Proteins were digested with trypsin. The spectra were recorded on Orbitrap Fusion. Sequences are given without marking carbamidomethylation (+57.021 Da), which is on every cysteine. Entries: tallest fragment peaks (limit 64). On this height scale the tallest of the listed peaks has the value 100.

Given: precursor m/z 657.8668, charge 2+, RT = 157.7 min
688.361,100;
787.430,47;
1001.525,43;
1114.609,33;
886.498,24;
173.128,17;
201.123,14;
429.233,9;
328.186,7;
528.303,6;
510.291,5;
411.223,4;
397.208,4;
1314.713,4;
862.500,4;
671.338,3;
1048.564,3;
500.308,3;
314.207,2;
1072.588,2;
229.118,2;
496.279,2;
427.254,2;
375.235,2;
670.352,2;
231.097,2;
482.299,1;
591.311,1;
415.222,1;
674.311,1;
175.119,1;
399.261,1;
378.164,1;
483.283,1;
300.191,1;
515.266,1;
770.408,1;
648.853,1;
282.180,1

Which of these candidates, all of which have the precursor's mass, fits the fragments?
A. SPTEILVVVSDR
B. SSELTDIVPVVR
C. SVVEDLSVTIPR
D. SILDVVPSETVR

SILDVVPSETVR, candidate D. How many b and y ions does each candidate match? 1 for A, 1 for B, 2 for C and 12 for D.

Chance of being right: 99%
Annotated peaks:
175.12 → y1
375.24 → y3
591.31 → y5
688.36 → y6
787.43 → y7
886.50 → y8
1001.53 → y9
1114.61 → y10
201.12 → b2
314.21 → b3
429.23 → b4
528.30 → b5
670.35 → y6-H2O
671.34 → y6-NH3
770.41 → y7-NH3
411.22 → b4-H2O
510.29 → b5-H2O
173.13 → a2
500.31 → a5
229.12 → internal LD
231.10 → internal ET
328.19 → internal LDV
427.25 → internal LDVV